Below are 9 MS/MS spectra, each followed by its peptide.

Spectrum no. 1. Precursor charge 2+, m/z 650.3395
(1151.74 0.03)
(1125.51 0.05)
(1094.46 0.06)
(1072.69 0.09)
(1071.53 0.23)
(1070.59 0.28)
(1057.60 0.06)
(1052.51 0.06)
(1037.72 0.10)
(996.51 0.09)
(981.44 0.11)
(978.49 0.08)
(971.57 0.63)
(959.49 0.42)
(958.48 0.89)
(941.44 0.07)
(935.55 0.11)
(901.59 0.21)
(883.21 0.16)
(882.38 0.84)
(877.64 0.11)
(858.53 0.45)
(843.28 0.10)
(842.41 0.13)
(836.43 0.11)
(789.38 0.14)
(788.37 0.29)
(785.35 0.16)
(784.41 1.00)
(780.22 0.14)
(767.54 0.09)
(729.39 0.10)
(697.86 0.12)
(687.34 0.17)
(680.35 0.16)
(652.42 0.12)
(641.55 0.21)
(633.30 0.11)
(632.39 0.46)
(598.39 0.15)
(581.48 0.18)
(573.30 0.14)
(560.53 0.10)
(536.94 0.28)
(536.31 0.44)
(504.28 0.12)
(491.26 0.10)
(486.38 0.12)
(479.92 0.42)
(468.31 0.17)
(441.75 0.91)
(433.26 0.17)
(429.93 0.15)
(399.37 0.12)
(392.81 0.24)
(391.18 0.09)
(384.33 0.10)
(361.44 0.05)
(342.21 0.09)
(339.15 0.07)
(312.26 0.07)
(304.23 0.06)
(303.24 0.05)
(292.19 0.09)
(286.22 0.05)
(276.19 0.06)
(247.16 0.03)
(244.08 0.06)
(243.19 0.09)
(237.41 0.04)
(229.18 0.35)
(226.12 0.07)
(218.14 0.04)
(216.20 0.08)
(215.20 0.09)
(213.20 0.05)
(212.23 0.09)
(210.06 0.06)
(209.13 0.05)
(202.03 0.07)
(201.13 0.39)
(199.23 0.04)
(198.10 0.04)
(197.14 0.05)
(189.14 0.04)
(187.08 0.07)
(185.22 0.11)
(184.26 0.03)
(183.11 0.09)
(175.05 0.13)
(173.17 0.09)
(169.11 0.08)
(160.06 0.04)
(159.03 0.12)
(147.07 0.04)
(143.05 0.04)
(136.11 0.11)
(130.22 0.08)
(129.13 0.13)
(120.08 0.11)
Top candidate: DLLGLC[+125.0477]EQKR
Probability correct: 90%
Annotation: 175.05 -> y(1); 303.24 -> y(2); 788.37 -> y(5); 901.59 -> y(6); 958.48 -> y(7); 479.92 -> y(7)²⁺; 1071.53 -> y(8); 536.31 -> y(8)²⁺; 229.18 -> b(2); 342.21 -> b(3); 399.37 -> b(4); 1125.51 -> b(9); 286.22 -> y(2)-NH3; 941.44 -> y(7)-NH3; 201.13 -> a(2); 641.55 -> precursor-H2O²⁺; 789.38 -> y(5) isotope; 959.49 -> y(7) isotope; 1072.69 -> y(8) isotope

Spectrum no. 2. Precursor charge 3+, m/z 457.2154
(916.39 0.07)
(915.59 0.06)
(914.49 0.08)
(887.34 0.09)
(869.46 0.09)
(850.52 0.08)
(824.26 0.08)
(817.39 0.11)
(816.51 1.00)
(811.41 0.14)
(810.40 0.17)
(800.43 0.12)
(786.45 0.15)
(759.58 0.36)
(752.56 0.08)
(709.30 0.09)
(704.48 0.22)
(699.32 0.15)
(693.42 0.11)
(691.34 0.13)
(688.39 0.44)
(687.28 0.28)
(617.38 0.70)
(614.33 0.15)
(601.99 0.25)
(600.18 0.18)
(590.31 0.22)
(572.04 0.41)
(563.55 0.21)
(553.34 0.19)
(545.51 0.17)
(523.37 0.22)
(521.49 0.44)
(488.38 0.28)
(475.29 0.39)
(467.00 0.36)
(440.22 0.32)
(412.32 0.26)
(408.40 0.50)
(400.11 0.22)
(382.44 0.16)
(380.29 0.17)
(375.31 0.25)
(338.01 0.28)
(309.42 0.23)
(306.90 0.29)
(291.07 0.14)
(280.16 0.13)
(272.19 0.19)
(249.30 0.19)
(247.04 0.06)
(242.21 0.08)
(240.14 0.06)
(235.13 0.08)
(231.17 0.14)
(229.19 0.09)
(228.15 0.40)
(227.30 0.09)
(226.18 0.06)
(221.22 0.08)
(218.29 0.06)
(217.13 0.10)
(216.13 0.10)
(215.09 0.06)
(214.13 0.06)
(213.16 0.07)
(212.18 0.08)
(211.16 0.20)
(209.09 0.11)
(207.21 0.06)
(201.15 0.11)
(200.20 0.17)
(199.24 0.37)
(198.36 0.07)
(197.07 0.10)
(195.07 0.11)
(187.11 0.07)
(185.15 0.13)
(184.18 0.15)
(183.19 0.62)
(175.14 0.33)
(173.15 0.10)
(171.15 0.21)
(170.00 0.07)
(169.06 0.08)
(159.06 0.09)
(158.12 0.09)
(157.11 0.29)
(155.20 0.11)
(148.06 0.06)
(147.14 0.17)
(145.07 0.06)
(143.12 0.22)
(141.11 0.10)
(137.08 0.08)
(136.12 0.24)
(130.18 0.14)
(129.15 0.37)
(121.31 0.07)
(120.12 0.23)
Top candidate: INPIC[+125.0477]NDHYR
Probability correct: 90%
Annotation: 175.14 -> y(1); 338.01 -> y(2); 475.29 -> y(3); 590.31 -> y(4); 704.48 -> y(5); 467.00 -> y(6)²⁺; 523.37 -> y(7)²⁺; 572.04 -> y(8)²⁺; 228.15 -> b(2); 157.11 -> y(1)-H2O; 211.16 -> b(2)-NH3; 136.12 -> imm. Y

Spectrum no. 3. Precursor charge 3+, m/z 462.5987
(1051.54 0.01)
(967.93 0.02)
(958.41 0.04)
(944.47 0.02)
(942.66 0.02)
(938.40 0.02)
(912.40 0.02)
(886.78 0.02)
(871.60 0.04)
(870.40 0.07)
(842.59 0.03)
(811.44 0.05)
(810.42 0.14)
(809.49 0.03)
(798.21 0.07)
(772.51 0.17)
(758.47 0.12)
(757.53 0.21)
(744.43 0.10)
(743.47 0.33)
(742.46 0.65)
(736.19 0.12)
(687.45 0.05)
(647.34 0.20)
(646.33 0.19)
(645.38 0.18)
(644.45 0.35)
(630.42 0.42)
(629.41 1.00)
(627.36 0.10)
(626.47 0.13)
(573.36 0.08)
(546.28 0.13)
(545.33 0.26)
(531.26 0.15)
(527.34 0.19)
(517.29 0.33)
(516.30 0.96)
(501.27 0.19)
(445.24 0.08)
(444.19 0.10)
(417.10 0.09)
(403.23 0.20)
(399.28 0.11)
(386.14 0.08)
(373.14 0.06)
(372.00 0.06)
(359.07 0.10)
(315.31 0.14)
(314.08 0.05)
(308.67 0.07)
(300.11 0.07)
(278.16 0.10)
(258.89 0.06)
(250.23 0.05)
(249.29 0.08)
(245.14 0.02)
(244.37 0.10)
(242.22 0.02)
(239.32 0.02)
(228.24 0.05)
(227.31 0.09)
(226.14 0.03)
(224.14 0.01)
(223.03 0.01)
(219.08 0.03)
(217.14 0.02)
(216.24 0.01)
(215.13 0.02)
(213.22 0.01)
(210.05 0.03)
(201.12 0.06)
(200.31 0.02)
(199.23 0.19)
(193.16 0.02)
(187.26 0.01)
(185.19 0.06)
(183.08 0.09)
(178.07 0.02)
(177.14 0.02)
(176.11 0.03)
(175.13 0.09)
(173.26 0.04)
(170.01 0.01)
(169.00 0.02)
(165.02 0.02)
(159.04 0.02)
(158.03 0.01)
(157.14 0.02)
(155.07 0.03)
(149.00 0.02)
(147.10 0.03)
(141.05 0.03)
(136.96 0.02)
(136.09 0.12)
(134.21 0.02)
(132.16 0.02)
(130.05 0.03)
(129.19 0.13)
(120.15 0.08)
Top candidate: VKTDTVLILC[+125.0477]R
Probability correct: 90%
Annotation: 175.13 -> y(1); 403.23 -> y(2); 516.30 -> y(3); 629.41 -> y(4); 315.31 -> y(4)²⁺; 742.46 -> y(5); 372.00 -> y(5)²⁺; 444.19 -> b(4); 545.33 -> b(5); 644.45 -> b(6); 757.53 -> b(7); 157.14 -> y(1)-H2O; 527.34 -> b(5)-H2O; 517.29 -> y(3) isotope; 630.42 -> y(4) isotope; 645.38 -> b(6) isotope; 743.47 -> y(5) isotope; 758.47 -> b(7) isotope

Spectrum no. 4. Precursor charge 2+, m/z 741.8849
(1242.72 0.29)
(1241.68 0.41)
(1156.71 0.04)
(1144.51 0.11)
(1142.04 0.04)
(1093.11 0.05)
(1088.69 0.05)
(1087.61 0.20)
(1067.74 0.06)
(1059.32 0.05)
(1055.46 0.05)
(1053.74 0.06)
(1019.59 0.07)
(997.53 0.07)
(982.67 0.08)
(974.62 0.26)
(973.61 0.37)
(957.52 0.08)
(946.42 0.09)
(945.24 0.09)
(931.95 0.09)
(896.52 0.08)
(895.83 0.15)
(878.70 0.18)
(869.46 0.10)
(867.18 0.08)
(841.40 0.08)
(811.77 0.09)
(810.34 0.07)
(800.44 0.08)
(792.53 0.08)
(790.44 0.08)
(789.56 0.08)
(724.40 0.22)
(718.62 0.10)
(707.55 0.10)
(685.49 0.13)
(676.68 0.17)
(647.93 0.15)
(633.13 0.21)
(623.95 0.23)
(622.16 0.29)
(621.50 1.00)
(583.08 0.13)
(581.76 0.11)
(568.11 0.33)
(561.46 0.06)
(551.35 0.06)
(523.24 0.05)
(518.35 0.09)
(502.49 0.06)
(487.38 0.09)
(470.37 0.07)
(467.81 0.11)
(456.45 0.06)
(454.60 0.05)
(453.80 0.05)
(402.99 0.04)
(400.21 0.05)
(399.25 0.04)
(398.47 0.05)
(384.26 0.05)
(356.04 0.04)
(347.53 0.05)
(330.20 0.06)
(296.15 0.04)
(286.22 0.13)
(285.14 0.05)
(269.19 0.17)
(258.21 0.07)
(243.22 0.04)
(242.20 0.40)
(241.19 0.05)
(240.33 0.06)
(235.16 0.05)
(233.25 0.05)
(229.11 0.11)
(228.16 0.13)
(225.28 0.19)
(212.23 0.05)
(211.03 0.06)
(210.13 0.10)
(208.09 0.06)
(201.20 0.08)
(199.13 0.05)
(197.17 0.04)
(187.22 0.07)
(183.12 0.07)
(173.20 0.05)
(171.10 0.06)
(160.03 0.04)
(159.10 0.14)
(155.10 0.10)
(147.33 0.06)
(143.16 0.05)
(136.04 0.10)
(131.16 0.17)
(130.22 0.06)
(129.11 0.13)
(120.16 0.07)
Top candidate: IQPGNPSC[+125.0477]TLSLK
Probability correct: 90%
Annotation: 147.33 -> y(1); 561.46 -> y(5); 789.56 -> y(6); 973.61 -> y(8); 487.38 -> y(8)²⁺; 1087.61 -> y(9); 1144.51 -> y(10); 1241.68 -> y(11); 621.50 -> y(11)²⁺; 685.49 -> y(12)²⁺; 242.20 -> b(2); 129.11 -> y(1)-H2O; 330.20 -> y(3)-NH3; 225.28 -> b(2)-NH3; 974.62 -> y(8) isotope; 1088.69 -> y(9) isotope; 1242.72 -> y(11) isotope

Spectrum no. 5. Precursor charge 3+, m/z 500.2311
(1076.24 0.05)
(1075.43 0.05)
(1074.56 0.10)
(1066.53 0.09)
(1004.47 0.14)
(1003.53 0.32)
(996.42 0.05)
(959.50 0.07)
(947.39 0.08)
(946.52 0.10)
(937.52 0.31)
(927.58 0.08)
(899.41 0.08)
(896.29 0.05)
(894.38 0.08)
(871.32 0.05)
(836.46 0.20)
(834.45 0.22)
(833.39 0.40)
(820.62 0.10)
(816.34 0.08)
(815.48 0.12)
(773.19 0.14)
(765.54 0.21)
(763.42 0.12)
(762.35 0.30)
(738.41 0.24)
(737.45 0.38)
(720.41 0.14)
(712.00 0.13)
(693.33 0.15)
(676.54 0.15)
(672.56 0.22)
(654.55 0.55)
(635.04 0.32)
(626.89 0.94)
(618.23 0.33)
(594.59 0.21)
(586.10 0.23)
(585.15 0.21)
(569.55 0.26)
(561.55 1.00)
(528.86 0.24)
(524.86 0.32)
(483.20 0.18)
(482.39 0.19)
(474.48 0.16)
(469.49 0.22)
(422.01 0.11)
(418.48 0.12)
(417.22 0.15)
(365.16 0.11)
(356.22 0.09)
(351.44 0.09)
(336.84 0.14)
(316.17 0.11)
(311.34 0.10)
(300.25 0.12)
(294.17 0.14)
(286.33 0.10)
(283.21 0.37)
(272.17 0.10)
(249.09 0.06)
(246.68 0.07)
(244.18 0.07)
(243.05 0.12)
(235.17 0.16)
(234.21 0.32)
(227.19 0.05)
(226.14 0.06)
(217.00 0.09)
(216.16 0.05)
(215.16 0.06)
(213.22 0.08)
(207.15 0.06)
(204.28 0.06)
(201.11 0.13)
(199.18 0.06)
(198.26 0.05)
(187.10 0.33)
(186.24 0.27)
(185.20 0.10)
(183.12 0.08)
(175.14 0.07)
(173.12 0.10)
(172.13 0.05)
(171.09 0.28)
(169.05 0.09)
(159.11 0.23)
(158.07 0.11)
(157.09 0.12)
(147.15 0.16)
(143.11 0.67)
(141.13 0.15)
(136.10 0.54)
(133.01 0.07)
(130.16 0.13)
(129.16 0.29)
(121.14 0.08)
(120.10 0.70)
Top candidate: FYNAGLAYC[+125.0477]HSK
Probability correct: 90%
Annotation: 147.15 -> y(1); 234.21 -> y(2); 186.24 -> y(3)²⁺; 300.25 -> y(4)²⁺; 762.35 -> y(5); 833.39 -> y(6); 417.22 -> y(6)²⁺; 946.52 -> y(7); 1003.53 -> y(8); 1074.56 -> y(9); 676.54 -> y(11)²⁺; 311.34 -> b(2); 737.45 -> b(7); 129.16 -> y(1)-H2O; 283.21 -> a(2); 120.10 -> imm. F; 136.10 -> imm. Y; 763.42 -> y(5) isotope; 834.45 -> y(6) isotope; 1004.47 -> y(8) isotope; 1075.43 -> y(9) isotope

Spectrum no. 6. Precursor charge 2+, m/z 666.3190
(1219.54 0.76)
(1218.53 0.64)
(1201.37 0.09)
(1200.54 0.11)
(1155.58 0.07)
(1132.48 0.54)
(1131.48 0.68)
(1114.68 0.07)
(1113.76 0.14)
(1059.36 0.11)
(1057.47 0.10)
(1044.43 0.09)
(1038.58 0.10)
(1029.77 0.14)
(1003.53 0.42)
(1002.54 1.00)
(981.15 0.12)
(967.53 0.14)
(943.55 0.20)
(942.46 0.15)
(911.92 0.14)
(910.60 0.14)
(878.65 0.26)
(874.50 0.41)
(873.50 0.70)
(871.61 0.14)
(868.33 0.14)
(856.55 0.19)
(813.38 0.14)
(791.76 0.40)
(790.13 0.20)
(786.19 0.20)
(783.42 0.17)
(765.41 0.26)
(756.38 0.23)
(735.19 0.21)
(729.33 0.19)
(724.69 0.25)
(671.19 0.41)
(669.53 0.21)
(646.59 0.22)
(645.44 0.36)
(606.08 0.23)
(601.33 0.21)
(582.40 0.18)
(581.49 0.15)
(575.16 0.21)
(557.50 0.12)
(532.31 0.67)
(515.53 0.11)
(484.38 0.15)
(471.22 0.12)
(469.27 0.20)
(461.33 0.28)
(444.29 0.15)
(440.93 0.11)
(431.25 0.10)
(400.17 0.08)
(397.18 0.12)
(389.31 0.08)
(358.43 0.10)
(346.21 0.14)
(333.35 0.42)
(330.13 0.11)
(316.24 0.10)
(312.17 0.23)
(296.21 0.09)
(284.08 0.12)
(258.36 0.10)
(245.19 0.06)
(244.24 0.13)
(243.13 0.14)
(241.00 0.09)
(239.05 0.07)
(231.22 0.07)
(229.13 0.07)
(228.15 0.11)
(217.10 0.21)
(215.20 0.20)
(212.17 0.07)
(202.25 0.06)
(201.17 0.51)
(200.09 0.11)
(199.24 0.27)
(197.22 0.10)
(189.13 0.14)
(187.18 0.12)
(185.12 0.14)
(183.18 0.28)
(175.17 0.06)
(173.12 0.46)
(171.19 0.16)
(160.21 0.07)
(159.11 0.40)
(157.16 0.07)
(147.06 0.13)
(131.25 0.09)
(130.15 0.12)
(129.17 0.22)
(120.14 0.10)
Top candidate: ISEEC[+125.0477]IAQWK
Probability correct: 90%
Annotation: 147.06 -> y(1); 333.35 -> y(2); 461.33 -> y(3); 532.31 -> y(4); 645.44 -> y(5); 873.50 -> y(6); 1002.54 -> y(7); 1131.48 -> y(8); 1218.53 -> y(9); 201.17 -> b(2); 330.13 -> b(3); 129.17 -> y(1)-H2O; 316.24 -> y(2)-NH3; 444.29 -> y(3)-NH3; 183.18 -> b(2)-H2O; 312.17 -> b(3)-H2O; 173.12 -> a(2); 431.25 -> a(4); 159.11 -> imm. W; 874.50 -> y(6) isotope; 1003.53 -> y(7) isotope; 1132.48 -> y(8) isotope

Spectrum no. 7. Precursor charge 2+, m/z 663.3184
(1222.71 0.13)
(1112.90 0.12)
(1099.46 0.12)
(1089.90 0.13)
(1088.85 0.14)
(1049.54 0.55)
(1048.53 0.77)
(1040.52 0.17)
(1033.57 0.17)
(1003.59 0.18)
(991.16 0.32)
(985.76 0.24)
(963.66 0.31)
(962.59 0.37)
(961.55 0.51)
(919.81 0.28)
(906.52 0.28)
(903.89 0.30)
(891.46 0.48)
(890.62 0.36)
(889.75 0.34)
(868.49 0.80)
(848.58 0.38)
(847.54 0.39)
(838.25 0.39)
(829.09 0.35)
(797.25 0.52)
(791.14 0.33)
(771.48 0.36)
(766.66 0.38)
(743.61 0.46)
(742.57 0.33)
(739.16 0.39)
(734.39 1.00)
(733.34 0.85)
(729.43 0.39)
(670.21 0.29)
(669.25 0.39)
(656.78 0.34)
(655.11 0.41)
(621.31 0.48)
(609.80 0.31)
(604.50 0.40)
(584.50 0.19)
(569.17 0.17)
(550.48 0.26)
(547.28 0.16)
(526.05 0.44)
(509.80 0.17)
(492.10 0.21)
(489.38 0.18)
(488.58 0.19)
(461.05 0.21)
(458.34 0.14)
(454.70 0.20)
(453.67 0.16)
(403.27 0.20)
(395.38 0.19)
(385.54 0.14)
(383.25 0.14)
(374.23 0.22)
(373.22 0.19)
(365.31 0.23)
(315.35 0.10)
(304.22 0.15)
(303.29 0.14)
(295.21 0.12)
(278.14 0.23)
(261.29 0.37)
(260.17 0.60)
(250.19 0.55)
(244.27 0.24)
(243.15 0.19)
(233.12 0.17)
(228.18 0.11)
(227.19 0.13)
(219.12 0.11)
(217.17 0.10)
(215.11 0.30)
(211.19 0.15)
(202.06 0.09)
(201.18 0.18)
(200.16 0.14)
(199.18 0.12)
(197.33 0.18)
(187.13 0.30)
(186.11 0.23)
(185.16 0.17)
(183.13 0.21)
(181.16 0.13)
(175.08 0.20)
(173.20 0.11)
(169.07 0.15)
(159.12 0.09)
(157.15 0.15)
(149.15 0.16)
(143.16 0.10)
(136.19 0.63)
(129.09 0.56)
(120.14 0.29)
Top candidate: NYSNLLAFC[+125.0477]R
Probability correct: 90%
Annotation: 175.08 -> y(1); 403.27 -> y(2); 621.31 -> y(4); 734.39 -> y(5); 847.54 -> y(6); 961.55 -> y(7); 1048.53 -> y(8); 278.14 -> b(2); 365.31 -> b(3); 157.15 -> y(1)-H2O; 260.17 -> b(2)-H2O; 906.52 -> b(8)-NH3; 250.19 -> a(2); 120.14 -> imm. F; 136.19 -> imm. Y; 962.59 -> y(7) isotope; 1049.54 -> y(8) isotope

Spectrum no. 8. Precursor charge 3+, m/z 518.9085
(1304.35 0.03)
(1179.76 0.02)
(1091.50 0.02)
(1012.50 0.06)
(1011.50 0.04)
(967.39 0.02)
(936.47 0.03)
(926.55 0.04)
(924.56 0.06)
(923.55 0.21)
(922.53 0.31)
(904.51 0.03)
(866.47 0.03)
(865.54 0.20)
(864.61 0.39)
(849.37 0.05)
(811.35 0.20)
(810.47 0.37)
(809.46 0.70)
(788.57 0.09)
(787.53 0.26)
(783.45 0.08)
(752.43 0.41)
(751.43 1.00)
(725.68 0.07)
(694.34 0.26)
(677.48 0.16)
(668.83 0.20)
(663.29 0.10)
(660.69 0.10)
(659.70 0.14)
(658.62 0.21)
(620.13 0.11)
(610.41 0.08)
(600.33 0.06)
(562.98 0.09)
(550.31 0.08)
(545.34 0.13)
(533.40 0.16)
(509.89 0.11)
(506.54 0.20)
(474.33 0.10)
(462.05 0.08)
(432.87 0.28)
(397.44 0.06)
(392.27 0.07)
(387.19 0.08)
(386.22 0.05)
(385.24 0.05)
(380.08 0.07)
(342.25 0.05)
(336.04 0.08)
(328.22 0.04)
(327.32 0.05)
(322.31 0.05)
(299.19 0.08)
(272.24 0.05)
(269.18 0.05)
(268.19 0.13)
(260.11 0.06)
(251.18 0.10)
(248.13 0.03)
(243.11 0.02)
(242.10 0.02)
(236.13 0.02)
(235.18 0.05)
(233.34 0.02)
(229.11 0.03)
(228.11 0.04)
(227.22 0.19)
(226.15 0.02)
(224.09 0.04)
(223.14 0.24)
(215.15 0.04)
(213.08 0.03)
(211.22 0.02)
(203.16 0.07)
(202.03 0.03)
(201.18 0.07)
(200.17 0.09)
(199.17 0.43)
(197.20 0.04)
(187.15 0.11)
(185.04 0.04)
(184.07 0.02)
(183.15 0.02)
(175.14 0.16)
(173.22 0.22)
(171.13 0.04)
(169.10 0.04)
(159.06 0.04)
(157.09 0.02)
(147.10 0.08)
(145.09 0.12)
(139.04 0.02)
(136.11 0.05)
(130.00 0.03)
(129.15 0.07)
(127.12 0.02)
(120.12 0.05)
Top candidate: DSNNLC[+125.0477]LHFNPR
Probability correct: 90%
Annotation: 175.14 -> y(1); 272.24 -> y(2); 386.22 -> y(3); 533.40 -> y(4); 783.45 -> y(6); 392.27 -> y(6)²⁺; 1011.50 -> y(7); 506.54 -> y(7)²⁺; 562.98 -> y(8)²⁺; 620.13 -> y(9)²⁺; 203.16 -> b(2); 157.09 -> y(1)-H2O; 185.04 -> b(2)-H2O; 299.19 -> b(3)-H2O; 120.12 -> imm. F

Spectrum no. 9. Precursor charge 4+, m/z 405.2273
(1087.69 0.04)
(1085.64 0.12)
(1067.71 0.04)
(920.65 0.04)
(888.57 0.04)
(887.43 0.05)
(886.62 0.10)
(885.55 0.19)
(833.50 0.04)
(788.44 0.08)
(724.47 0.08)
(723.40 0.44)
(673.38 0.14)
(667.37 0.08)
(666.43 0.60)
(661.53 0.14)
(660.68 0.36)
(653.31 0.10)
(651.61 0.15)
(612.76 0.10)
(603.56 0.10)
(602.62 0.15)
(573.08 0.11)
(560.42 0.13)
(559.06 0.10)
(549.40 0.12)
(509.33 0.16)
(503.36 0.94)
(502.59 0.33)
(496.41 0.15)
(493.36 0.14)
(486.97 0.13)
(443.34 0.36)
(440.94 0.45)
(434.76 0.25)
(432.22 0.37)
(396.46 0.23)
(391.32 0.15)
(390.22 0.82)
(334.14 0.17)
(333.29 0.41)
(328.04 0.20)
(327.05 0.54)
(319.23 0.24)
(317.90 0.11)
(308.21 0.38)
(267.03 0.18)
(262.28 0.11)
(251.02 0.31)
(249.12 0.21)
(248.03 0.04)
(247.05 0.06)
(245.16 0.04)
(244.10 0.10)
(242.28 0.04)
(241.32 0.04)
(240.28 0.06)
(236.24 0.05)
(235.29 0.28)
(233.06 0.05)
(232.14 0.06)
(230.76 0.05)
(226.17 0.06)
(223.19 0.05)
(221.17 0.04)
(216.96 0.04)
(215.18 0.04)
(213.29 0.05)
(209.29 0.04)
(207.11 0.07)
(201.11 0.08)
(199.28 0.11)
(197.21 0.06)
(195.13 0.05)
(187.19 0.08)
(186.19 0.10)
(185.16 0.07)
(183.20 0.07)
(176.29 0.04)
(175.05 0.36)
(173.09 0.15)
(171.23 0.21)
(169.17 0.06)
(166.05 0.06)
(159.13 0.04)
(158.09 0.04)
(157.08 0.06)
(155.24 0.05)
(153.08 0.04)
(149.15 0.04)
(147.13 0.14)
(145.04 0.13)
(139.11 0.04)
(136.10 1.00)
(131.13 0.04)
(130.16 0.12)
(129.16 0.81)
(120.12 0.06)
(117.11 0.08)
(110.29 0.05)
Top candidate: IGKPHTVPC[+125.0477]KVTGR
Probability correct: 90%
Annotation: 175.05 -> y(1); 232.14 -> y(2); 333.29 -> y(3); 432.22 -> y(4); 560.42 -> y(5); 788.44 -> y(6); 885.55 -> y(7); 443.34 -> y(7)²⁺; 1085.64 -> y(9); 660.68 -> y(11)²⁺; 440.94 -> y(11)³⁺; 502.59 -> y(13)³⁺; 171.23 -> b(2); 317.90 -> b(6)²⁺; 215.18 -> y(2)-NH3; 651.61 -> y(11)-H2O²⁺; 396.46 -> b(4) or b(10)³⁺; 110.29 -> imm. H; 886.62 -> y(7) isotope

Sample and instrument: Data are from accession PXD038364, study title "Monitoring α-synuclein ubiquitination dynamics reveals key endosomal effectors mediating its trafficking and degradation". Sample organism: Homo sapiens. Anti-alpha-synuclein immunoprecipitation, on-bead reduction, iodoacetamide alkylation, SMART Digest trypsin at 70°C; nanoLC on 50 cm EasySpray column, 60 min gradient; Orbitrap Fusion Lumos or Q Exactive, HCD with ion trap MS2, label-free MaxQuant quantification. Digestion of the proteins employed trypsin. Low-resolution MS/MS; allow 0.5 m/z on fragment masses.